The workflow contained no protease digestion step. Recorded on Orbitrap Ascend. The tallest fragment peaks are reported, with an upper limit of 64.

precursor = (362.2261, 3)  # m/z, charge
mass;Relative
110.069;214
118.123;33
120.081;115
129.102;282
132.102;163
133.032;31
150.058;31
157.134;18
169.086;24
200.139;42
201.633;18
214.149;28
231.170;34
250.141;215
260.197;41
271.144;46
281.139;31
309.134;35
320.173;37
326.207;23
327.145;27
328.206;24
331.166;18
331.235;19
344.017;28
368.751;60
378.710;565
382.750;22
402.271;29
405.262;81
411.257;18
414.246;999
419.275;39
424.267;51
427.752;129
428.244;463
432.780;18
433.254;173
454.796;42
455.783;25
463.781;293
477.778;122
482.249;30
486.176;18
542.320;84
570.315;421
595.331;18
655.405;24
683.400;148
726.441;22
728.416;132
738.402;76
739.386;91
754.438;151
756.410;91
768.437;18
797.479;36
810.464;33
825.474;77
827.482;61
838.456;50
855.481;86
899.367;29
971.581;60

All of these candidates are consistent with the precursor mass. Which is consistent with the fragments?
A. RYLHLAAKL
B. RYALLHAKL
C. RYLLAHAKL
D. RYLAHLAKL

The answer is A. b and y ions that find a matching peak: 10 for A, 6 for B, 7 for C and 7 for D.

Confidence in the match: 99%
Fragment assignments:
570.32: b4
110.07: H immonium
433.25: b3
132.10: y1
754.44: b6
683.40: b5
542.32: a4
405.26: a3
825.47: b7
260.20: y2
320.17: b2
797.48: a7
402.27: y4
655.41: a5
726.44: a6
331.24: y3